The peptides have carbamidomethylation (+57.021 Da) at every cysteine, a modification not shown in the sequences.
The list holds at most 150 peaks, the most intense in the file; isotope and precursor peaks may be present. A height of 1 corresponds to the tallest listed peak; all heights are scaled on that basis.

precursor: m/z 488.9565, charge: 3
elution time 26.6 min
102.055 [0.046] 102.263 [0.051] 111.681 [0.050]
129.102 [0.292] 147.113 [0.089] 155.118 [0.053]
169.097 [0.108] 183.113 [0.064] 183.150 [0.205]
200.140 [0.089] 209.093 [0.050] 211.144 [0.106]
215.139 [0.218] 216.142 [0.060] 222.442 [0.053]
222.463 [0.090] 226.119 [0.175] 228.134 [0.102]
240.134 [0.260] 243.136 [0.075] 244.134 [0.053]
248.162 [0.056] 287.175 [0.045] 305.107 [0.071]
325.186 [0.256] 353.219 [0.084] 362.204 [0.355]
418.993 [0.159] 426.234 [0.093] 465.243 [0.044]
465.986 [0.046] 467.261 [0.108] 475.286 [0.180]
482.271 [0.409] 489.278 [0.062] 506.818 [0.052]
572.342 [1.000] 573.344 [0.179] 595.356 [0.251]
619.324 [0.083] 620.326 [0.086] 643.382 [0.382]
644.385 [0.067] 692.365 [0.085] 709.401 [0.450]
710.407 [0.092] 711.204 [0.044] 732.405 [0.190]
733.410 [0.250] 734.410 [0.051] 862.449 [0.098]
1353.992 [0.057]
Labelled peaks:
147.113 → y1
248.162 → y2
362.204 → y3
475.286 → y4
572.342 → y5
643.382 → y6
482.271 → b5
595.356 → b6
709.401 → b7
129.102 → y1-H2O
226.119 → b2-NH3
465.243 → b5-NH3
692.365 → b7-NH3
169.097 → internal PA
183.150 → internal PL-CO
200.140 → internal LN-CO
211.144 → internal PL
228.134 → internal LN
240.134 → internal PAA
325.186 → internal PLN
353.219 → internal PAAL
426.234 → internal PLNT
467.261 → internal PAALN
573.344 → y5 iso1
644.385 → y6 iso1
710.407 → b7 iso1
Putative peptide: NKPAALNLAPLNTK (0.99)
Modifications: none; Mass error: +1.1 ppm; Share of listed intensity explained: 72%; Bond coverage: 9 of 13; Organism: Sordaria macrospora

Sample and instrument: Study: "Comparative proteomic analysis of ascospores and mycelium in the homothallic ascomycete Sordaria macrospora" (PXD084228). Source organism: Sordaria macrospora. The study compares the proteomes of wild-type Sordaria macrospora sexual spores (ascospores) and vegetative mycelium to understand spore stress resistance. Three biological replicates per stage were analysed by label-free quantitative LC-MS after gel fractionation of each sample. Conditions of this sample: genotype: wild type; medium: SWG medium. Proteolytic enzyme: trypsin. The fragmentation method was HCD, and the measurements were made on Q Exactive HF.